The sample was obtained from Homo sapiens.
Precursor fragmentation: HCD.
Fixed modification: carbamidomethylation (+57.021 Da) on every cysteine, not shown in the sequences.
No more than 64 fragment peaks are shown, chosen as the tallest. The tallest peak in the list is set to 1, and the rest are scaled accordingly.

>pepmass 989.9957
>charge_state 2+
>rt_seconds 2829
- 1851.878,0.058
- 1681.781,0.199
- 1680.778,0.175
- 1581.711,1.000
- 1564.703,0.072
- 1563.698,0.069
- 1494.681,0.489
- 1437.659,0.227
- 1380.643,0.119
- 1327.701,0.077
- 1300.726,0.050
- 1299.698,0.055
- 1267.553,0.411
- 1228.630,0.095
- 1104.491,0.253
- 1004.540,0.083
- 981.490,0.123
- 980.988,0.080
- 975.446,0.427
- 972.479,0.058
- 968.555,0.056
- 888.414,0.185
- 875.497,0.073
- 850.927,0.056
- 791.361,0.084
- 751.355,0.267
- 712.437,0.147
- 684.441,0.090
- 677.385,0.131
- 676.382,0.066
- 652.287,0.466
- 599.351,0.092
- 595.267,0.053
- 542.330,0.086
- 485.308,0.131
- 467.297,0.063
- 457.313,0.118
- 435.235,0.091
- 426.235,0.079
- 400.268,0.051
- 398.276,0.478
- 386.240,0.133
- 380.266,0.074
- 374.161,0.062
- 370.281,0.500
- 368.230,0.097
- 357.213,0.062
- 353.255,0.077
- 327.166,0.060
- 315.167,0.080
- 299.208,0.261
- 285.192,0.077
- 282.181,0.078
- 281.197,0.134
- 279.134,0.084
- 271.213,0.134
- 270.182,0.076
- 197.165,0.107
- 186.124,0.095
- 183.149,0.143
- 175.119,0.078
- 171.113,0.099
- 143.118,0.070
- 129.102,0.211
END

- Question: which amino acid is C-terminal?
  The residue is tyrosine (Y).

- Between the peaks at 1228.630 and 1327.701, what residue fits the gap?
  Delta = 99.071; match: valine (V) (residue mass 99.068).

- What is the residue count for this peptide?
  Its length is 18 residues.

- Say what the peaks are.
  143.12	GL-CO internal
171.11	GL internal
186.12	b2
270.18	GLV internal
271.21	a3
279.13	y2
281.20	b3-H2O
282.18	b3-NH3
299.21	b3
315.17	SGGL internal
357.21	GLVS internal
370.28	a4
374.16	GCR internal
380.27	b4-H2O
398.28	b4
435.24	y3
457.31	a5
467.30	b5-H2O
485.31	b5
542.33	b6
595.27	y4
599.35	b7
652.29	y5
684.44	a8
712.44	b8
751.36	y6
791.36	y14 2+
850.93	b16 2+
875.50	b9
888.41	y7
975.45	y8
980.99	precursor-H2O 2+
981.49	precursor-NH3 2+
1004.54	b10
1104.49	y9
1228.63	b12
1267.55	y10
1299.70	a13
1327.70	b13
1380.64	y11
1437.66	y12
1494.68	y13
1563.70	y14-H2O
1564.70	y14-H2O isotope
1581.71	y14
1680.78	y15
1681.78	y15 isotope

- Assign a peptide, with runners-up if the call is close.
  KGLVSGGLYESHVGCRPY
Match confidence: firm

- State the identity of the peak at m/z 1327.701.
  You are looking at b13 at m/z 1327.701, which corresponds to the first 13 residues (KGLVSGGLYESHV), charge 1+.

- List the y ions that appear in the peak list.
  y2, y3, y4, y5, y6, y7, y8, y9, y10, y11, y12, y13, y14 and y15.

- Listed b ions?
  b2, b3, b4, b5, b6, b7, b8, b9, b10, b12, b13 and b16.